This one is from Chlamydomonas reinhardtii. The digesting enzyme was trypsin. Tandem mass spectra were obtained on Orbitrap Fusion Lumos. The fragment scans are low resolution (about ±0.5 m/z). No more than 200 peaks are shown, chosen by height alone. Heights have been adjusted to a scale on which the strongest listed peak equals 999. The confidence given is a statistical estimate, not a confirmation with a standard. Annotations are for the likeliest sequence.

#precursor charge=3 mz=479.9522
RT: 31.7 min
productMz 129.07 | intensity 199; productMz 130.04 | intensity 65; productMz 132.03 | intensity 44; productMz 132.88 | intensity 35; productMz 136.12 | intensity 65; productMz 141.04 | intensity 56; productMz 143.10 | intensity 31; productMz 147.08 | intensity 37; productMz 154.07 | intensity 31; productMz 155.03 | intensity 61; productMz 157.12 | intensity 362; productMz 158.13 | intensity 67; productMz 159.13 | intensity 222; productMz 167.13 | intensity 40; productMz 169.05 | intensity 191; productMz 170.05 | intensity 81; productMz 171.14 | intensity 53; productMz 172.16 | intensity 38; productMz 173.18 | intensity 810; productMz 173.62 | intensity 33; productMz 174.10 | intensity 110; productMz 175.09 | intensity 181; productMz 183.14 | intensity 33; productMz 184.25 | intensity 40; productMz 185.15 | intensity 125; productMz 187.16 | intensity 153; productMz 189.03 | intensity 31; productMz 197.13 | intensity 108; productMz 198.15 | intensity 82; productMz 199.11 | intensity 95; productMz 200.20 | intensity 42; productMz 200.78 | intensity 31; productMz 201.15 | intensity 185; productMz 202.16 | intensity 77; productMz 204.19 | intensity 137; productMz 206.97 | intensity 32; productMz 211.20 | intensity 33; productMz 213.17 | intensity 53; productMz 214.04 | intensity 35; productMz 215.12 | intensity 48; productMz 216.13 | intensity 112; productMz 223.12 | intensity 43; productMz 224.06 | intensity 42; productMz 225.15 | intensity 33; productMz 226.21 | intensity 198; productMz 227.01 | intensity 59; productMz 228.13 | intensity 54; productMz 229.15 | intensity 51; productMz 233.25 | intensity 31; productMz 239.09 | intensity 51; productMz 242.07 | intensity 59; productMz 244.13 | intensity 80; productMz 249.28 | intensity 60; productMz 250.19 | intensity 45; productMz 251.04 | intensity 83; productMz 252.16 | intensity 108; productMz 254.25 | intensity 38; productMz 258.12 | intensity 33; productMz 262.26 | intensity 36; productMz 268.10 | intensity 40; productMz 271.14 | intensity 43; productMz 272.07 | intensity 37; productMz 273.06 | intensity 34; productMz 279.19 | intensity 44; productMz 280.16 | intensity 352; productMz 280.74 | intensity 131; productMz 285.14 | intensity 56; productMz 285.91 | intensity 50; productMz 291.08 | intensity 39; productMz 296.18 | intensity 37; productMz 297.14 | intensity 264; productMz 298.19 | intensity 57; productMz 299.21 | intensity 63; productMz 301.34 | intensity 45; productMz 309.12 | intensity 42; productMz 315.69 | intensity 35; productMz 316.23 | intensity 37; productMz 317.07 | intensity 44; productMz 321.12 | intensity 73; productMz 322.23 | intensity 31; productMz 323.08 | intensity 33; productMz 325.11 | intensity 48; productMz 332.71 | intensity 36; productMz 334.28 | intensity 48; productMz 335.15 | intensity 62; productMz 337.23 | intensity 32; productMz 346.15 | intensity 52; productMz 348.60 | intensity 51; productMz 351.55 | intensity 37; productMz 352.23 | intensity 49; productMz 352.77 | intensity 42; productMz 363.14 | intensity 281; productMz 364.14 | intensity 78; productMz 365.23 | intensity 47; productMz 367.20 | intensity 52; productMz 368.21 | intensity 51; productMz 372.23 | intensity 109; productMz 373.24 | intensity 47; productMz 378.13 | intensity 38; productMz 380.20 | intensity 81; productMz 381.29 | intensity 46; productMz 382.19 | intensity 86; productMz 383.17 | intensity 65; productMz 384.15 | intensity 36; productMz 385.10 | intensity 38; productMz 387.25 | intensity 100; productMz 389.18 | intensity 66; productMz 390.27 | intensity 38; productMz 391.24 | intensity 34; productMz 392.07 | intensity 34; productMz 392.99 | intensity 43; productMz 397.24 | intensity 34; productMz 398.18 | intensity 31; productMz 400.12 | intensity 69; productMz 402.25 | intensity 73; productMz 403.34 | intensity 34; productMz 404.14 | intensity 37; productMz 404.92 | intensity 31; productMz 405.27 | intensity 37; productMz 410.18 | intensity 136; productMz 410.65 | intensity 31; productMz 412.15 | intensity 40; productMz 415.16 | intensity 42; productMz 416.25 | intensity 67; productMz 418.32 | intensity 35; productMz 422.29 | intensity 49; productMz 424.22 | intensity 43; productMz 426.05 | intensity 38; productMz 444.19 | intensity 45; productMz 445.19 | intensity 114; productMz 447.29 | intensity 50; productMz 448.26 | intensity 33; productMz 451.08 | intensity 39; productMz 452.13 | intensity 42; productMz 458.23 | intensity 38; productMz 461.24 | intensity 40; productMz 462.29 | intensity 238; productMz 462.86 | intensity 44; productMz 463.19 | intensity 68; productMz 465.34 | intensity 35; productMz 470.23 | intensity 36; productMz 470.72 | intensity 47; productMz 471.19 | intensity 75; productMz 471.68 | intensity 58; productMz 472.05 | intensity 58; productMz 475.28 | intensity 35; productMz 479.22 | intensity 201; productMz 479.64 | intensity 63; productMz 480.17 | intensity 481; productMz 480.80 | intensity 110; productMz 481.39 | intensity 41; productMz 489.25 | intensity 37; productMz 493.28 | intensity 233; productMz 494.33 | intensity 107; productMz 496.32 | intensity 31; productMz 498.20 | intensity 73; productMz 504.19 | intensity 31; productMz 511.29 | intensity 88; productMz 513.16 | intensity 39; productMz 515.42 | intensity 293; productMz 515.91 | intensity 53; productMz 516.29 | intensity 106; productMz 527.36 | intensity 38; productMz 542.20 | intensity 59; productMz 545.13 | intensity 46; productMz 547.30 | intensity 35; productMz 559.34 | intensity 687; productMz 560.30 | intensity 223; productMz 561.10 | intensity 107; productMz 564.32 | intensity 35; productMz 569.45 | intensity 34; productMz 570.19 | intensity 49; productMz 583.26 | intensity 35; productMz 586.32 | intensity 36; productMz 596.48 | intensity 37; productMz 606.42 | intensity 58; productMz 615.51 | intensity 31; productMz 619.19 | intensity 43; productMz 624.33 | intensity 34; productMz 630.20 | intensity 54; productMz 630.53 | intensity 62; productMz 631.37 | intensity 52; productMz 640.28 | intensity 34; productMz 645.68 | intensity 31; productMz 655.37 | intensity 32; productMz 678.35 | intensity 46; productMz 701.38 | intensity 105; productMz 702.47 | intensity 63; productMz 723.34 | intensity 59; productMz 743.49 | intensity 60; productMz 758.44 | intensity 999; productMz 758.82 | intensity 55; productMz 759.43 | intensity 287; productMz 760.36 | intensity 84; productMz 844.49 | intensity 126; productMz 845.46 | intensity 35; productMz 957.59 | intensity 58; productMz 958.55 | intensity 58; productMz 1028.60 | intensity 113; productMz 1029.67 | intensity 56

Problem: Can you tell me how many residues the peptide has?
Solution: 14 residues in total.

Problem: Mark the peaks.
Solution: y1 +R = 175.09; y3 +TS = 363.14; y4 +V = 462.29; y5 +P = 559.34; y5++ = 280.16; y7++ +LA = 372.23; y8 +T = 844.49; y9 +L = 957.59; y10 +A = 1028.60; b2 +AI = 185.15; b4 +PQ = 410.18; y2-H2O = 244.13; y4-NH3 = 445.19; a4 = 382.19; a2 or y1-H2O = 157.12; y3 13C = 364.14; y5 13C = 560.30; y8 13C = 845.46; y10 13C = 1029.67

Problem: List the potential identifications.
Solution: AIPQALTLAPVTSR
Reliability: 99%
Also possible: n/a